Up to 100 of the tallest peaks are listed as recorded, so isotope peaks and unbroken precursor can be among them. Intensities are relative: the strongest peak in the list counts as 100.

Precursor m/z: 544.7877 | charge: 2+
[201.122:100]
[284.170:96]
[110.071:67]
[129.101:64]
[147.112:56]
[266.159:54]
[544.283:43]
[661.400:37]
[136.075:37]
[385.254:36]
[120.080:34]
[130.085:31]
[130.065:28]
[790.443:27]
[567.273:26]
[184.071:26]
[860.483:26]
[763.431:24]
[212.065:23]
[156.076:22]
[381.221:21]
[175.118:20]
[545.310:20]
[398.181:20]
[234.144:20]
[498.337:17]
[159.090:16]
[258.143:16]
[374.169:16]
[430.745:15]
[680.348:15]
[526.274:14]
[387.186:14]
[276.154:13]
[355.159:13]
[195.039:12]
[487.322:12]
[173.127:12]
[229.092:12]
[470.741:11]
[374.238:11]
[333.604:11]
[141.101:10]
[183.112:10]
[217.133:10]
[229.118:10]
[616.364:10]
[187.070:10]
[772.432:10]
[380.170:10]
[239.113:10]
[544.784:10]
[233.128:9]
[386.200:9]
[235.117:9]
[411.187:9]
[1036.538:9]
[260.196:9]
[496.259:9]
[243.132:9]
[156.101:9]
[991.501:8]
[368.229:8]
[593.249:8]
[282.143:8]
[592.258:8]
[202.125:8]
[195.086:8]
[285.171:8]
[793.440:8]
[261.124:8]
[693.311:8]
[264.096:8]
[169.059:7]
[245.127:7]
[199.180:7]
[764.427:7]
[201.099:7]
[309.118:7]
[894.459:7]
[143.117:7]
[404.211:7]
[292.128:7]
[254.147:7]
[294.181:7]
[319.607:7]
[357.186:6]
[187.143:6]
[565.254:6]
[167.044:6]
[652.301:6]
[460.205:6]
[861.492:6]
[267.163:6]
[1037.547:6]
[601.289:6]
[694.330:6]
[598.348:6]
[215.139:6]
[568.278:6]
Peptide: NNPFEINLK (very high)
Precursor error: -4.9 ppm
Share of listed intensity explained: 22%
Cleavages seen: 7 of 8
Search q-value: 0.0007
Stretches of unproven order: none
What each peak is:
147.11: y1+ +K
260.20: y2+ +L
374.24: y3+ +N
487.32: y4+ +I
616.36: y5+ +E
763.43: y6+ +F
860.48: y7+ +P
430.75: y7++
229.09: b2+ +NN
129.10: y1-H2O+
130.09: y1-NH3+
598.35: y5-H2O+
212.07: b2-NH3+
309.12: b3-NH3+
201.10: a2+
544.78: precursor++
120.08: Imm-F
861.49: y7+ isotope
Probably co-isolated: DLQTHGWLLYQEK [z=3] - b2+ 229.12, y2+ 276.15, y3+ 404.21, y4+ 567.27, b6+ 652.30, y6+ 793.44, y8+ 1036.54

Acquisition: The peptides come from proteins digested with trypsin. Instrument: Orbitrap Exploris 480; fragmentation: HCD.